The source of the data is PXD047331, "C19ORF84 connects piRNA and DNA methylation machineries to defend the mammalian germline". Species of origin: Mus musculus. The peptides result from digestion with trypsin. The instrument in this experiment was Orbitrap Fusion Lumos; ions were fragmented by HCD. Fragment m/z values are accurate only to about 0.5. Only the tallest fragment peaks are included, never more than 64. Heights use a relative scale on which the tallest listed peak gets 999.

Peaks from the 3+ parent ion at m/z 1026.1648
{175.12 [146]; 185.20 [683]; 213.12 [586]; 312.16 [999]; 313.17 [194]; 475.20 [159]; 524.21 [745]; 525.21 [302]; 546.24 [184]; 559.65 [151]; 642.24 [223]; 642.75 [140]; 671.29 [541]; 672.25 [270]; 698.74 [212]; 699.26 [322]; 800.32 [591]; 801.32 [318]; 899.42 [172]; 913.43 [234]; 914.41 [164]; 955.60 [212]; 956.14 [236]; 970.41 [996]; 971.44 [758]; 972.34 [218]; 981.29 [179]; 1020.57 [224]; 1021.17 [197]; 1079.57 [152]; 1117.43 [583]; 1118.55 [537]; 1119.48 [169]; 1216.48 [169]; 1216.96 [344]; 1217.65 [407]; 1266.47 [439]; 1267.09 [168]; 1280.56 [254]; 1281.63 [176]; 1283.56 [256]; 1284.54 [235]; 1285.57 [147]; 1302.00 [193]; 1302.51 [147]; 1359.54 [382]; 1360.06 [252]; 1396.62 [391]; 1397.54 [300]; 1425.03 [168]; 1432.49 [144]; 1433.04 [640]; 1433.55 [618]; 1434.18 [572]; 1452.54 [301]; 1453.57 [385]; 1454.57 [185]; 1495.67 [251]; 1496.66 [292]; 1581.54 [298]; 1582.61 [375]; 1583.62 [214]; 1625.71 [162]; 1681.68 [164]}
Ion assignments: y2 = 312.16 | y8 = 970.41 | y8 M+1 = 971.44 | y4 = 524.21 | a2 = 185.20 | y24++ = 1433.04 | y6 = 800.32 | b2 = 213.12 | y9 = 1117.43 | y5 = 671.29 | b12 = 1396.62 | y23++ = 1359.54 | y20++ = 1216.96 | b12++ = 699.26 | y6 M+1 = 801.32 | y4 M+1 = 525.21 | y12 = 1452.54 | b12 M+1 = 1397.54 | y13 = 1581.54 | b13 M+1 = 1496.66 | y5 M+1 = 672.25 | b11 = 1283.56 | y10 = 1280.56 | b13 = 1495.67 | b11 M+1 = 1284.54 | y7 = 913.43 | b11++ = 642.24 | y24+++ = 955.60 | y22++ = 1302.00 | b5 = 546.24 | y10 M+1 = 1281.63 | b16++ = 899.42 | y7 M+1 = 914.41 | b15 = 1681.68 | b4 = 475.20 | y18++ = 1079.57 | y1 = 175.12
Rank 1: VLFDAVC[Carbamidomethyl]NHLNLVEGDYFGLEFPDHR [90%]
Calculated monoisotopic mass: 3075.4549 Da | Explained intensity: 66% | Protein: FERM, ARHGEF and pleckstrin domain-containing protein 1 (Farp1, F8VPU2) | Location: 64-89 | Species: Mus musculus